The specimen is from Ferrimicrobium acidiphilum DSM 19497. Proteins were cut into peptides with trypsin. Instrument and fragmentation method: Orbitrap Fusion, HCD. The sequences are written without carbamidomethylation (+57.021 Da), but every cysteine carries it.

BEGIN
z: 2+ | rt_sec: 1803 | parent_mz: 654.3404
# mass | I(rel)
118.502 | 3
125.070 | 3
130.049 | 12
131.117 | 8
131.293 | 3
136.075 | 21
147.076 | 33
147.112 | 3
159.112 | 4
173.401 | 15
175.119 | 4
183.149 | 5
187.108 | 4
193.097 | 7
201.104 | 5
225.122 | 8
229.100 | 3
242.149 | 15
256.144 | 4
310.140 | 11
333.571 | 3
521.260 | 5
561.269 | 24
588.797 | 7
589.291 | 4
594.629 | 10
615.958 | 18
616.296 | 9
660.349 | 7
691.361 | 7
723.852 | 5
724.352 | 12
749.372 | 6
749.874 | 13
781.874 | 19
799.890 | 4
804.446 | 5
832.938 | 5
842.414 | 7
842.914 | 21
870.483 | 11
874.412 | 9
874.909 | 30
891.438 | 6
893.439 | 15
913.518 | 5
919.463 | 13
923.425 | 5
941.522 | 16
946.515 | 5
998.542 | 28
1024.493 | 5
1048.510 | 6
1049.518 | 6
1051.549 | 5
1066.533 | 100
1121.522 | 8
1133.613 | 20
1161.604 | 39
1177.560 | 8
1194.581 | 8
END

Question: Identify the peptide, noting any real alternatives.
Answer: IQFDRPIAGYQ (99%)

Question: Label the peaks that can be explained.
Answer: 130.049 is y1-NH3+; 136.075 is immonium Y; 147.076 is y1+; 225.122 is b2-NH3+; 242.149 is b2+; 310.140 is y2+; 588.797 is y10-H2O++; 589.291 is y10-NH3++; 660.349 is b5+; 804.446 is y7+; 870.483 is b7+; 919.463 is y8+; 941.522 is b8+; 998.542 is b9+; 1048.510 is y9-H2O+; 1049.518 is y9-NH3+; 1066.533 is y9+; 1133.613 is a10+; 1161.604 is b10+; 1177.560 is y10-NH3+; 1194.581 is y10+

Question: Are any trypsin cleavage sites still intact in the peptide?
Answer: None were missed.

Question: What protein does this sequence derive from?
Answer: Acyl-CoA dehydrogenase (mmgC4, A0A0D8FS98), residues 276 to 286.

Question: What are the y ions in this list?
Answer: y1, y2, y7, y8, y9 and y10.

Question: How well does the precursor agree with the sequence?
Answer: Calc. m/z 654.3408, error -0.6 ppm.